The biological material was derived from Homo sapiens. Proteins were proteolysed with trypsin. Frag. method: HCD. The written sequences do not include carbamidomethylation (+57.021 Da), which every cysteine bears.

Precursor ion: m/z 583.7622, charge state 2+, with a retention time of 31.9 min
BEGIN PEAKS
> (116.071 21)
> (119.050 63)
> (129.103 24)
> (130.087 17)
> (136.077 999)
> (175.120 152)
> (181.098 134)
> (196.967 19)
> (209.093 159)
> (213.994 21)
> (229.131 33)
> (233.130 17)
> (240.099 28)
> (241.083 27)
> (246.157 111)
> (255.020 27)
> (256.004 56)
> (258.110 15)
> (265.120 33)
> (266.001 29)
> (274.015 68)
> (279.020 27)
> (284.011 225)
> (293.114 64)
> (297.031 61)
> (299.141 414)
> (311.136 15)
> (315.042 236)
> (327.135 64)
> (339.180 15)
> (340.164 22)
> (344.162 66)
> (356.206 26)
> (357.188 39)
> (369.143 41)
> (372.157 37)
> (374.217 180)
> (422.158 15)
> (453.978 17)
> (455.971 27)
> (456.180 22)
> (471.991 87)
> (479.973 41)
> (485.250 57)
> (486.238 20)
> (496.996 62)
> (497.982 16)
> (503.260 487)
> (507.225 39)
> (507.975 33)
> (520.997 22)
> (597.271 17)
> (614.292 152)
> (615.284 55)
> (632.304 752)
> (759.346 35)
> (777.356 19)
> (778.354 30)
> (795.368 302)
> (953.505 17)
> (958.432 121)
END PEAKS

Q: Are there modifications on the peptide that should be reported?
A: Yes, report cyclisation to pyroglutamate on the N-terminus.

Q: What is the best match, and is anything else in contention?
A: (pyro)-QPYYEEQAR (confidence 0.99)

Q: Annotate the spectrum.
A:
136.077	imm Y
175.120	y1
181.098	a2
209.093	b2
229.131	y2-NH3
240.099	internal EQ-H2O
246.157	y2
258.110	internal EQ
265.120	internal YE-CO
293.114	internal YE
299.141	internal YY-CO
327.135	internal YY
344.162	a3
356.206	y3-H2O
357.188	y3-NH3
372.157	b3
374.217	y3
422.158	internal YEE
456.180	internal YYE
485.250	y4-H2O
486.238	y4-NH3
503.260	y4
614.292	y5-H2O
632.304	y5
777.356	y6-H2O
795.368	y6
958.432	y7

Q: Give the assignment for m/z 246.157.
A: The ion at m/z 246.157 is y2, corresponding to the last 2 residues (AR), charge 1+.

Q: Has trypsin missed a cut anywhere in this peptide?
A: No.